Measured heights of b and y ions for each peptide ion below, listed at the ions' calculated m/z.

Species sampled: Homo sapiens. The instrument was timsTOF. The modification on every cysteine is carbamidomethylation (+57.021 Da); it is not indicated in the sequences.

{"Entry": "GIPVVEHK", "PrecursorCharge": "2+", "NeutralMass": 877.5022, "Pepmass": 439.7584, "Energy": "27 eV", "x": [284.172, 413.214, 512.283, 611.351, 708.404], "h": [34, 15, 56, 69, 100], "assignment": ["y2", "y3", "y4", "y5", "y6"]}

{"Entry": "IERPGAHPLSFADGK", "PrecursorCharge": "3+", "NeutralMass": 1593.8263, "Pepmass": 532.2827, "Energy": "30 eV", "x": [204.134, 243.134, 319.161, 381.206, 390.198, 399.235, 417.721, 429.733, 486.251, 486.275, 529.791, 537.267, 553.309, 603.325, 624.299, 624.346, 638.844, 676.857, 696.357, 724.868, 737.383, 741.378, 761.405, 834.436, 971.542, 1058.574], "h": [30, 20, 42, 79, 15, 36, 63, 26, 45, 34, 55, 27, 26, 26, 100, 64, 31, 61, 39, 38, 45, 48, 81, 60, 38, 18], "assignment": ["y2", "b2", "y3", "b7 2+", "y4", "b3", "y8 2+", "b8 2+", "y9 2+", "b9 2+", "b10 2+", "y5", "b5", "b11 2+", "y6", "b6", "b12 2+", "y13 2+", "b13 2+", "b14 2+", "y7", "y14 2+", "b7", "y8", "b9", "b10"]}

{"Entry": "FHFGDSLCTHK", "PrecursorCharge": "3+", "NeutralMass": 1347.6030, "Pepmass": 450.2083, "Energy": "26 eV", "x": [284.172, 285.135, 373.187, 385.219, 432.203, 459.211, 532.745, 545.250, 601.275, 604.251, 658.334, 691.283, 745.366, 860.393, 917.415, 1064.483], "h": [45, 97, 35, 30, 10, 24, 52, 100, 37, 24, 27, 17, 40, 13, 29, 16], "assignment": ["y2", "b2", "y6 2+", "y3", "b3", "y8 2+", "y9 2+", "y4", "y10 2+", "b5", "y5", "b6", "y6", "y7", "y8", "y9"]}

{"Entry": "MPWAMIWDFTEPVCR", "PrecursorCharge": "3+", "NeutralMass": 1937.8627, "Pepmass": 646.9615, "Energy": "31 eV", "x": [266.139, 335.150, 415.180, 434.218, 486.217, 531.271, 617.257, 660.313, 730.341, 761.361, 908.429, 916.421, 1023.456, 1031.448], "h": [73, 54, 31, 81, 23, 100, 53, 39, 24, 60, 30, 23, 32, 24], "assignment": ["y4 2+", "y2", "b3", "y3", "b4", "y4", "b5", "y5", "b6", "y6", "y7", "b7", "y8", "b8"]}

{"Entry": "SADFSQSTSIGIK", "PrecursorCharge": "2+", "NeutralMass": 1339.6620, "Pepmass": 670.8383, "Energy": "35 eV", "x": [260.197, 274.103, 317.218, 421.172, 430.302, 508.204, 517.334, 618.382, 636.262, 705.414, 723.294, 833.473, 920.505, 1024.458, 1067.573, 1081.480, 1182.600, 1194.564, 1253.637], "h": [48, 51, 74, 24, 53, 48, 27, 42, 53, 100, 54, 73, 55, 50, 69, 26, 40, 80, 45], "assignment": ["y2", "b3", "y3", "b4", "y4", "b5", "y5", "y6", "b6", "y7", "b7", "y8", "y9", "b10", "y10", "b11", "y11", "b12", "y12"]}

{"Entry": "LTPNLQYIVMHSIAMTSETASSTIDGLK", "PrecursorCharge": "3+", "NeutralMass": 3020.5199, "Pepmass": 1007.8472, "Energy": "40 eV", "x": [432.245, 496.767, 646.377, 733.409, 756.367, 820.441, 830.441, 891.478, 950.987, 992.526, 1066.032, 1101.550, 1208.600, 1298.653, 1309.648, 1404.201], "h": [27, 58, 20, 32, 26, 26, 64, 29, 100, 26, 44, 37, 39, 23, 27, 39], "assignment": ["y4", "y10 2+", "y6", "y7", "y15 2+", "y8", "b7", "y9", "b17 2+", "y10", "b19 2+", "b20 2+", "y12", "y24 2+", "y13", "y26 2+"]}

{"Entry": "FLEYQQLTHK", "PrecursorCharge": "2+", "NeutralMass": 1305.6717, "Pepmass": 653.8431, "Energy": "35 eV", "x": [261.160, 284.172, 385.219, 390.202, 498.303, 553.266, 626.362, 681.324, 754.421, 917.484, 1046.526, 1160.573], "h": [23, 68, 68, 17, 16, 41, 91, 36, 37, 100, 23, 47], "assignment": ["b2", "y2", "y3", "b3", "y4", "b4", "y5", "b5", "y6", "y7", "y8", "b9"]}

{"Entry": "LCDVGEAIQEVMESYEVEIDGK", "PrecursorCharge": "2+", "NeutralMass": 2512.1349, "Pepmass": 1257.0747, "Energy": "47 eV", "x": [204.134, 319.161, 389.149, 432.245, 488.217, 545.239, 561.288, 660.356, 674.281, 745.319, 858.403, 986.461, 1039.494, 1115.504, 1168.537, 1214.572, 1299.577, 1345.613, 1398.646, 1474.655], "h": [53, 37, 54, 56, 52, 31, 33, 52, 44, 30, 27, 64, 100, 37, 32, 42, 27, 74, 18, 23], "assignment": ["y2", "y3", "b3", "y4", "b4", "b5", "y5", "y6", "b6", "b7", "b8", "b9", "y9", "b10", "y10", "b11", "y11", "b12", "y12", "b13"]}

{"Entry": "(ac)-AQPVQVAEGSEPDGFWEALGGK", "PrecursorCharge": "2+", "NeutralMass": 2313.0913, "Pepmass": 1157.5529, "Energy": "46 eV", "x": [261.156, 339.166, 438.235, 566.293, 574.320, 665.362, 760.399, 865.441, 964.489, 1176.568, 1305.611, 1392.643], "h": [28, 100, 44, 44, 64, 38, 38, 26, 26, 51, 46, 29], "assignment": ["y3", "b3", "b4", "b5", "y6", "b6", "y7", "b8", "y9", "y11", "y12", "y13"]}

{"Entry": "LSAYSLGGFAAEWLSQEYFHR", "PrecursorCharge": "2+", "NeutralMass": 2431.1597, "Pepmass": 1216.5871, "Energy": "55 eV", "x": [635.340, 692.361, 749.383, 751.352, 879.411, 896.451, 966.443, 967.488, 1394.649, 1536.723], "h": [100, 29, 43, 40, 37, 52, 31, 42, 40, 33], "assignment": ["b6", "b7", "b8", "y5", "y6", "b9", "y7", "b10", "y10", "y12"]}

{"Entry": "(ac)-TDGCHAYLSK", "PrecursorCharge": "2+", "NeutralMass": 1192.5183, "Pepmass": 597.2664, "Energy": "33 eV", "x": [234.145, 259.092, 316.114, 347.229, 510.292, 581.329, 613.203, 684.241, 718.388, 847.304, 878.419, 935.440, 960.388, 1050.467], "h": [24, 54, 16, 29, 20, 66, 39, 53, 56, 100, 36, 31, 62, 26], "assignment": ["y2", "b2", "b3", "y3", "y4", "y5", "b5", "b6", "y6", "b7", "y7", "y8", "b8", "y9"]}

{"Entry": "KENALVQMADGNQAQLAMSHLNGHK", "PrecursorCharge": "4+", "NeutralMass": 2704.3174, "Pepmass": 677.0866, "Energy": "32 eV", "x": [258.145, 328.192, 392.222, 443.225, 455.236, 457.742, 493.260, 550.774, 554.290, 556.309, 568.320, 618.319, 653.838, 655.377, 700.335, 705.379, 717.867, 735.854, 774.889, 783.436, 792.411, 803.399, 860.913, 896.431, 914.476, 923.452, 961.952, 985.514, 994.489, 1025.981, 1100.541, 1107.573, 1235.631, 1271.605, 1306.668, 1470.701], "h": [14, 23, 16, 44, 24, 17, 15, 24, 22, 100, 29, 16, 24, 39, 43, 11, 17, 15, 15, 31, 9, 28, 27, 29, 28, 10, 20, 12, 13, 28, 8, 13, 11, 9, 5, 5], "assignment": ["b2", "b6 2+", "b7 2+", "b4", "y4", "b8 2+", "b9 2+", "b10 2+", "y10 2+", "b5", "y5", "y11 2+", "y12 2+", "b6", "b13 2+", "y6", "y13 2+", "b14 2+", "y14 2+", "b7", "y7", "y15 2+", "y16 2+", "y17 2+", "b8", "y8", "y18 2+", "b9", "y9", "y19 2+", "b10", "y10", "y11", "b12", "y12", "b14"]}

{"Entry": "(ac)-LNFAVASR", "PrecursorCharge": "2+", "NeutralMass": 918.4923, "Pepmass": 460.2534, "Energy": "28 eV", "x": [262.151, 270.145, 333.188, 417.213, 432.257, 488.250, 503.294, 650.362, 764.405], "h": [26, 17, 27, 21, 41, 13, 85, 100, 37], "assignment": ["y2", "b2", "y3", "b3", "y4", "b4", "y5", "y6", "y7"]}

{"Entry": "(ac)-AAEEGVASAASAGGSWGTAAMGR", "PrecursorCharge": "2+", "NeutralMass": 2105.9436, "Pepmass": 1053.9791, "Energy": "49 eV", "x": [314.135, 363.181, 434.218, 443.177, 500.199, 505.255, 599.267, 606.303, 663.324, 670.304, 757.336, 828.373, 849.404, 899.411, 936.436, 986.443, 993.457, 1050.479, 1121.516, 1171.523, 1208.548, 1279.585, 1350.622, 1437.654, 1508.691, 1664.781], "h": [34, 25, 27, 26, 62, 34, 74, 27, 34, 100, 45, 28, 62, 50, 28, 35, 31, 27, 33, 66, 16, 28, 45, 17, 16, 22], "assignment": ["b3", "y3", "y4", "b4", "b5", "y5", "b6", "y6", "y7", "b7", "b8", "b9", "y8", "b10", "y9", "b11", "y10", "y11", "y12", "b14", "y13", "y14", "y15", "y16", "y17", "y19"]}